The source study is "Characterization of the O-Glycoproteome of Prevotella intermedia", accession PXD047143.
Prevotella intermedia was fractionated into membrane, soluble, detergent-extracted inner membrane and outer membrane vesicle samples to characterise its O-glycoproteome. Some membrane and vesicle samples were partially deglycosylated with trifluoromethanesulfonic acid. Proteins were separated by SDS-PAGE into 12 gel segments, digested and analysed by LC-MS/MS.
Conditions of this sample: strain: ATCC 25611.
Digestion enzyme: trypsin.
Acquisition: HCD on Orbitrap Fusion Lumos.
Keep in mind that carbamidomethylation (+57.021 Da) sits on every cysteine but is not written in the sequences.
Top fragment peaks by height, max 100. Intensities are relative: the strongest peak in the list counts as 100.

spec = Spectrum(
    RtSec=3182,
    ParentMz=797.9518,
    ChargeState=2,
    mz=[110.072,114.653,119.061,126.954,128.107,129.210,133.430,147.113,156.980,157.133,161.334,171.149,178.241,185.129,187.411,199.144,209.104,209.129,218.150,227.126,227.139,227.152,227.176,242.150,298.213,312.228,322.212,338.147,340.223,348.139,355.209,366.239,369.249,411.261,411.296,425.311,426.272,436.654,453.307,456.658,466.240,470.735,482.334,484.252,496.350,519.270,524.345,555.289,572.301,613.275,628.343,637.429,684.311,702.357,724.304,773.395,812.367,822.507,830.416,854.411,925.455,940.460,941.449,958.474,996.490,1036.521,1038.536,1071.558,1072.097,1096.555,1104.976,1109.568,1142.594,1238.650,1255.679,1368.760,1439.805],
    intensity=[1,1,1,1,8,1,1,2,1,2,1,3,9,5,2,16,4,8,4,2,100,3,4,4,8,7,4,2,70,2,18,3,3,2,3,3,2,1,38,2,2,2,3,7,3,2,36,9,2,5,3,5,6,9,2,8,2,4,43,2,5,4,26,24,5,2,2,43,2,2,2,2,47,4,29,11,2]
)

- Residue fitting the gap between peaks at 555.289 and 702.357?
  That is a gap of 147.068, so it matches phenylalanine (F) (residue mass 147.068).

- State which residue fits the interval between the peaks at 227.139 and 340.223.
  The step is 113.084; leucine or isoleucine (L/I) has residue mass 113.084 and matches it.

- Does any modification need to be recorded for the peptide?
  Yes. Modification(s): acetylation on the N-terminus.

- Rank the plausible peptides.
  1) (ac)-IAILALQGAFAEHAK: very likely

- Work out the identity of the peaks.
  227.139 is b2, 340.223 is b3, 1142.594 is y11, 1071.558 is y10, 830.416 is y8, 453.307 is b4, 524.345 is b5, 1255.679 is y12, 941.449 is y9-17, 958.474 is y9, 355.209 is y3, 199.144 is a2, 1368.760 is y13, 555.289 is y5, 702.357 is y6, 128.107 is a1, 298.213 is internal AIL, 773.395 is y7, 209.129 is b2-18, 312.228 is a3, 484.252 is y4, 637.429 is b6, 185.129 is internal AI, 822.507 is b8, 1238.650 is y12-17, 218.150 is y2, 209.104 is internal HA, 227.176 is internal IL, 242.150 is internal LQ, 940.460 is y9-18, 322.212 is b3-18, 411.296 is internal ILAL, 628.343 is y12^2, 496.350 is a5, 425.311 is a4, 369.249 is internal AILA, 1439.805 is y14, 466.240 is y4-18, 470.735 is y9-18^2, 338.147 is internal AEH, 157.133 is internal AI-28, 147.113 is y1, 426.272 is internal LALQ, 110.072 is immonium H

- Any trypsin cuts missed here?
  Zero.

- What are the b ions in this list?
  b2, b3, b4, b5, b6 and b8.

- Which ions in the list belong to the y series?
  y1, y2, y3, y4, y5, y6, y7, y8, y9, y10, y11, y12, y13 and y14.